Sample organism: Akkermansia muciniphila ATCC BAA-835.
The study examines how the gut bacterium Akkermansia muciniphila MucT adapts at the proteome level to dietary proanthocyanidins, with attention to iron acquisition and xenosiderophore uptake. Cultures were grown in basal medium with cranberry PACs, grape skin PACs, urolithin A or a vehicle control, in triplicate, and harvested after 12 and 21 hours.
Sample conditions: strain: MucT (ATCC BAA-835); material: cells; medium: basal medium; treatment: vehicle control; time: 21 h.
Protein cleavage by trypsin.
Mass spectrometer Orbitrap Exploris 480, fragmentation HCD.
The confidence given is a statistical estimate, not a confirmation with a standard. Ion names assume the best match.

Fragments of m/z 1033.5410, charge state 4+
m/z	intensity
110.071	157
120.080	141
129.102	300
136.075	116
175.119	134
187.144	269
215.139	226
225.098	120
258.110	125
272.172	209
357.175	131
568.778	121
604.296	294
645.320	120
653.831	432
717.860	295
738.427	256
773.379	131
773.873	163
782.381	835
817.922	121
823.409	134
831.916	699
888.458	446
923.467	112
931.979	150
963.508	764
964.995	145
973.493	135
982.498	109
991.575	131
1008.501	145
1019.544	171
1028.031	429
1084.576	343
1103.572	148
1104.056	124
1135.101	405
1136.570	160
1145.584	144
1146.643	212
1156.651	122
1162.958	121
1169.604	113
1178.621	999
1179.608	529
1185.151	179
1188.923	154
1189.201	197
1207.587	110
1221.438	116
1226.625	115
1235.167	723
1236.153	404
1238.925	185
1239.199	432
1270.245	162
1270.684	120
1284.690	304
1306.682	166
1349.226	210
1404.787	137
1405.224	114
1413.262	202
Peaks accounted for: y1 175.119; y6 738.427; y8 982.498; y13 2+ 773.379; y17 2+ 963.508; y18 2+ 1028.031; y19 2+ 1084.576; y20 2+ 1135.101; y21 2+ 1178.621; y22 2+ 1235.167; y23 2+ 1284.690; y24 2+ 1349.226; b2 225.098; b8 1008.501; b9 2+ 568.778; b10 1207.587; b10 2+ 604.296; b11 2+ 653.831; b12 2+ 717.860; b13 2+ 782.381; b14 2+ 831.916; b15 2+ 888.458; b16 2+ 931.979; b19 2+ 1103.572; y21-H2O 2+ 1169.604; y22-NH3 2+ 1226.625; b11-NH3 2+ 645.320; b13-NH3 2+ 773.873; b14-NH3 2+ 823.409; b16-NH3 2+ 923.467; b17-H2O 2+ 973.493; int. TI-CO 187.144; int. TI 215.139; int. QE 258.110; int. VQE 357.175; H immonium 110.071; F immonium 120.080; Y immonium 136.075
Rank 1: HSHEKEFIQAVQEVLSTIEPVLAANSKYEDHAILER
Confidence: 90%
Next best: none close
Formula: C183H288N50O59
Monoisotopic mass: 4130.1073 Da
Explained intensity: 68%
Bonds covered: 17 of 35
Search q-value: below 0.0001
From protein: Glutamate dehydrogenase (Amuc_2051, B2UP90)
Location: 17-52
Order not fixed by the main ion series: H1-S2, H3-I8, P20-A23, A24-Y28, E29-D30, H31-E35